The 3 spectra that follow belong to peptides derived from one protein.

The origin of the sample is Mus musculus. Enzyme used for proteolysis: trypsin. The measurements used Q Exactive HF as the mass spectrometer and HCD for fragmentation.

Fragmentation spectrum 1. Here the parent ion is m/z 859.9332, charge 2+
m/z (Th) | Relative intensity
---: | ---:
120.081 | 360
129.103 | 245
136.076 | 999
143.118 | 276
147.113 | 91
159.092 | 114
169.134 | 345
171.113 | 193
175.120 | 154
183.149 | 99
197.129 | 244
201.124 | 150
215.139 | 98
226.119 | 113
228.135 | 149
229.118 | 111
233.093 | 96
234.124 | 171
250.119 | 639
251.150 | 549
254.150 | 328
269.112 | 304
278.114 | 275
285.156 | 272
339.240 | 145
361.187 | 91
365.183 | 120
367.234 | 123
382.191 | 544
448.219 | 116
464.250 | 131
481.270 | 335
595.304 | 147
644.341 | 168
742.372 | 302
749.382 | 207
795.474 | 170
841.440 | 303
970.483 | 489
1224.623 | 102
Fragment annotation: 269.112 is y_2, 749.382 is y_7, 251.150 is b_2, 382.191 is b_3, 595.304 is b_5, 742.372 is b_6, 841.440 is b_7, 970.483 is b_8, 143.118 is internal GL-CO, 169.134 is internal PV-CO, 171.113 is internal GL, 197.129 is internal PV, 201.124 is internal VE-CO, 228.135 is internal LN, 229.118 is internal VE, 250.119 is internal NY-CO, 254.150 is internal PVG, 278.114 is internal NY, 285.156 is internal GLN, 361.187 is internal VNF, 367.234 is internal PVGL, 448.219 is internal GLNY, 644.341 is internal PVGLNY, 120.081 is immonium F, 136.076 is immonium Y
Candidate sequences:
1. LHMVNFVEPVGLNYS (99%)

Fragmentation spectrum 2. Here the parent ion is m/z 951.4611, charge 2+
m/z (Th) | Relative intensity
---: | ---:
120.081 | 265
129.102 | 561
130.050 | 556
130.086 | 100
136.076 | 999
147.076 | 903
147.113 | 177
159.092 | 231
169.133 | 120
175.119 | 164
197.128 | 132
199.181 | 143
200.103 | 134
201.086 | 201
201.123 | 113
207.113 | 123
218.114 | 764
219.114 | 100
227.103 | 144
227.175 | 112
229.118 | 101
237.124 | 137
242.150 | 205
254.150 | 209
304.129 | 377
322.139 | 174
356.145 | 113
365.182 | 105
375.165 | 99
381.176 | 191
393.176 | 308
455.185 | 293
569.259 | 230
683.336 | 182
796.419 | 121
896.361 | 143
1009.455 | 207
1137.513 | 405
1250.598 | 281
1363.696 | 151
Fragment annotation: 147.076 is y_1, 218.114 is y_2, 381.176 is y_3, 455.185 is b_3, 1009.455 is b_8, 1137.513 is b_9, 569.259 is b_9++, 1250.598 is b_10, 130.050 is y_1-NH3, 200.103 is y_2-H2O, 201.086 is y_2-NH3, 199.181 is internal II-CO, 227.175 is internal II, 242.150 is internal LQ, 304.129 is internal GTY-H2O, 322.139 is internal GTY, 393.176 is internal GTYA, 683.336 is internal PSQELQ, 136.076 is immonium Y, 159.092 is immonium W
Candidate sequences:
1. WMHPSQELQIIGTYAQ (99%)

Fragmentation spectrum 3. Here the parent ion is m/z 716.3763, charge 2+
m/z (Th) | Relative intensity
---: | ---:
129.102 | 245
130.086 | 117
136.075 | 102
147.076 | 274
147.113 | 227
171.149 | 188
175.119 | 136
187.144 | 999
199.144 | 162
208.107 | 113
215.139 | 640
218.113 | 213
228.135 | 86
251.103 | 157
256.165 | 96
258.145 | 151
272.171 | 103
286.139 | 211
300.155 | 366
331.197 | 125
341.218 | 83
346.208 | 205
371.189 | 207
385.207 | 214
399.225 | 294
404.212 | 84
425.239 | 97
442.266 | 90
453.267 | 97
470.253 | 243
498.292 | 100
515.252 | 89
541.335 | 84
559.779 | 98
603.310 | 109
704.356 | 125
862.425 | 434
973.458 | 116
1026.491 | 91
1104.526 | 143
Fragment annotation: 147.113 is y_1, 404.212 is y_3, 603.310 is y_5, 704.356 is y_6, 862.425 is y_8, 1104.526 is y_10, 215.139 is b_2, 442.266 is b_4, 129.102 is y_1-H2O, 130.086 is y_1-NH3, 258.145 is y_2-H2O, 973.458 is y_9-NH3, 425.239 is b_4-NH3, 187.144 is a_2, 228.135 is internal LN, 341.218 is internal LLN
Candidate sequences:
1. TLLNQGTTAQQEK (99%)

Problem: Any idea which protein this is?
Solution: Peroxisomal acyl-coenzyme A oxidase 1 (Acox1, Q9R0H0).

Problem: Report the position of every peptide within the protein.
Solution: LHMVNFVEPVGLNYS (91-105), TLLNQGTTAQQEK (110-122), WMHPSQELQIIGTYAQ (123-138).

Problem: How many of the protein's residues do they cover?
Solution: Coverage 7% (44/661 residues).